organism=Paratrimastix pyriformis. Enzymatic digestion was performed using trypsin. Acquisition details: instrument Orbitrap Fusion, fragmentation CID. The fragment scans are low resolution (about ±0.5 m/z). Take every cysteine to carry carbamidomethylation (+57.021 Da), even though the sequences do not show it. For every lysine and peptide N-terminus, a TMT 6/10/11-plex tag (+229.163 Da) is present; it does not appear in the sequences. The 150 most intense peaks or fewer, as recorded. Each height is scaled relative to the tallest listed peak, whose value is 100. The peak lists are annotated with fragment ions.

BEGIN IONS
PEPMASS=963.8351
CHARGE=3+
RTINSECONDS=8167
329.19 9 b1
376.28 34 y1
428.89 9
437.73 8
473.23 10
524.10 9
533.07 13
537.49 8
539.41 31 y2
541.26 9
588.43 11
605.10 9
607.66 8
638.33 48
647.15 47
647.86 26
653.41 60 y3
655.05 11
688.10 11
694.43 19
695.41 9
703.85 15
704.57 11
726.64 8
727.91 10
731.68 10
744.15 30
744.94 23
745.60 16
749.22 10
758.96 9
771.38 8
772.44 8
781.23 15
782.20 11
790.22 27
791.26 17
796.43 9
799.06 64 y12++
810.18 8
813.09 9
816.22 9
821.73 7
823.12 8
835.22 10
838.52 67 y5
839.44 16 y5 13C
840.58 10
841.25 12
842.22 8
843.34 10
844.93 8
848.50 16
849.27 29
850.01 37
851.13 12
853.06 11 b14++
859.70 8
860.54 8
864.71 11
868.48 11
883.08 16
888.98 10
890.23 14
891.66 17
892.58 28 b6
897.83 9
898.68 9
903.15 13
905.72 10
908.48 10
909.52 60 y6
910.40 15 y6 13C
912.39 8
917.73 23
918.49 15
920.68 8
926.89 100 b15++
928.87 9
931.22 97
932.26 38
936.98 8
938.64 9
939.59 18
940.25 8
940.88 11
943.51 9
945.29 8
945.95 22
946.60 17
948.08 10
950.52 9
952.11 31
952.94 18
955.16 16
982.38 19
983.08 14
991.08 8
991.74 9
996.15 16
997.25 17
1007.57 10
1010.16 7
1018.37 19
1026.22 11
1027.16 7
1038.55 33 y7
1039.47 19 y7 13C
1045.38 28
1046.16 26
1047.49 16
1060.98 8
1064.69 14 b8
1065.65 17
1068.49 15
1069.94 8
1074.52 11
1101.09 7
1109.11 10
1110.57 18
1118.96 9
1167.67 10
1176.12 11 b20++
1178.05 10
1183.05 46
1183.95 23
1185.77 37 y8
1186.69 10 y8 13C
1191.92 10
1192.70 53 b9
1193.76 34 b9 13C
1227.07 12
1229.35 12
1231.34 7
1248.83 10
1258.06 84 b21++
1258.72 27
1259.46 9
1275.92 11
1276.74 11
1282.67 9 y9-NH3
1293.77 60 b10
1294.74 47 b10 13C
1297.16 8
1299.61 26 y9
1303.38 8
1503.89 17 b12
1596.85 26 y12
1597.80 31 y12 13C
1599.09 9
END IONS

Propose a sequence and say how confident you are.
{"VMPFSTATQTPLSNFEAGQNYK": 0.99}

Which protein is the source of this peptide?
isoleucine--tRNA ligase (PAPYR_809, A0ABQ8UWE3), residues 181 to 202.

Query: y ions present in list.
y1, y2, y3, y5, y6, y7, y8, y9 and y12.

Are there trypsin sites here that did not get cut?
None.